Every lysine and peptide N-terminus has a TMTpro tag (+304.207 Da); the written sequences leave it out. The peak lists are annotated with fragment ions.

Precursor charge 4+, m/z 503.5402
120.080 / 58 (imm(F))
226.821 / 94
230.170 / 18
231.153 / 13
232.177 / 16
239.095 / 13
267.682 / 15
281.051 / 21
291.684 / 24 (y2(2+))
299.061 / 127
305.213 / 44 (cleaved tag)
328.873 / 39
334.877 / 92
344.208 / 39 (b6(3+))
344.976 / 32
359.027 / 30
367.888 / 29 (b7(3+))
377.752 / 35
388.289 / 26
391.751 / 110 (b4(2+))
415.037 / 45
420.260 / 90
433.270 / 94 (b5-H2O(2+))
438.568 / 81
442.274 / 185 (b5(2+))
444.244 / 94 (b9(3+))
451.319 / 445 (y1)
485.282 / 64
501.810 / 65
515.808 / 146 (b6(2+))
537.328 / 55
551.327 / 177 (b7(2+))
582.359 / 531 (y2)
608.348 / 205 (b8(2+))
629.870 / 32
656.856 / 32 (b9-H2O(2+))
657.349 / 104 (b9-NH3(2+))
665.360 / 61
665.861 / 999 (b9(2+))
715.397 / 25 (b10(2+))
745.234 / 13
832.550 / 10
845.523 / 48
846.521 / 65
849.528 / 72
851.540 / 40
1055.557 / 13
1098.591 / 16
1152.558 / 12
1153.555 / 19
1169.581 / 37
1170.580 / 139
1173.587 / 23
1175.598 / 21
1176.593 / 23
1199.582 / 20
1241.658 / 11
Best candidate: RIAHTFANDVMK
Certainty: 99%
Next best: nothing close
Elemental formula: C77[13C]14H149N21[15N]4O23S
Theoretical neutral mass: 2010.1330 Da
Bond coverage: 8 of 11
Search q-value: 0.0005
From protein: Tol-Pal system protein TolB (tolB, Q6MRB2)
Location: 160-171
Protein's organism: Bdellovibrio bacteriovorus
Measured neutral mass: 2010.132 Da
Order taken from the database: R1-H4

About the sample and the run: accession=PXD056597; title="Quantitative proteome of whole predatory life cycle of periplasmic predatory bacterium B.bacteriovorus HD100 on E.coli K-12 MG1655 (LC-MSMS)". The sample under study is from Bdellovibrio bacteriovorus HD100. Recorded for this sample: strain: HD100 and K-12 MG1655; material: cell pellet; genotype: wild type; medium: Ca/HEPES buffer. Proteins were digested with trypsin. Mass spectrometer used: Orbitrap Fusion Lumos.